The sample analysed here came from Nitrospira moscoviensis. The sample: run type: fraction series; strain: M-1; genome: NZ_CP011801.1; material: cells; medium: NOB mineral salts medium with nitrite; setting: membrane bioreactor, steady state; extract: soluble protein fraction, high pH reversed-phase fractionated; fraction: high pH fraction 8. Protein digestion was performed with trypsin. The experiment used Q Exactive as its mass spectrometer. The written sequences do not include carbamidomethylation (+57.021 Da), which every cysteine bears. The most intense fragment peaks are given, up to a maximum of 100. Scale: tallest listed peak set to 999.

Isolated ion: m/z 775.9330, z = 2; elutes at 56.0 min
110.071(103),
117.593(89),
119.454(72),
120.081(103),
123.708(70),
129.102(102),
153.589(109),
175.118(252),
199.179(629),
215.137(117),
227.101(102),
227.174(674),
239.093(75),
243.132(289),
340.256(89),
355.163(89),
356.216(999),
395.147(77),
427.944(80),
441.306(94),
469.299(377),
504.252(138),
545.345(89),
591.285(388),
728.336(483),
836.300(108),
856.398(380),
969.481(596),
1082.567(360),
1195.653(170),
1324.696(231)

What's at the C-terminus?
The residue is arginine (R).

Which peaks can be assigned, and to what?
y1 = 175.118, y4 = 504.252, y5 = 591.285, y6 = 728.336, y7 = 856.398, y8 = 969.481, y9 = 1082.567, y10 = 1195.653, y11 = 1324.696, b2 = 227.174, b3 = 356.216, b4 = 469.299, a2 = 199.179, a4 = 441.306, internal IE-28 = 215.137, internal IE = 243.132, internal LLL = 340.256, imm(H) = 110.071

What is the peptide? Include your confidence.
1) LIELLLQHSSQNR: confident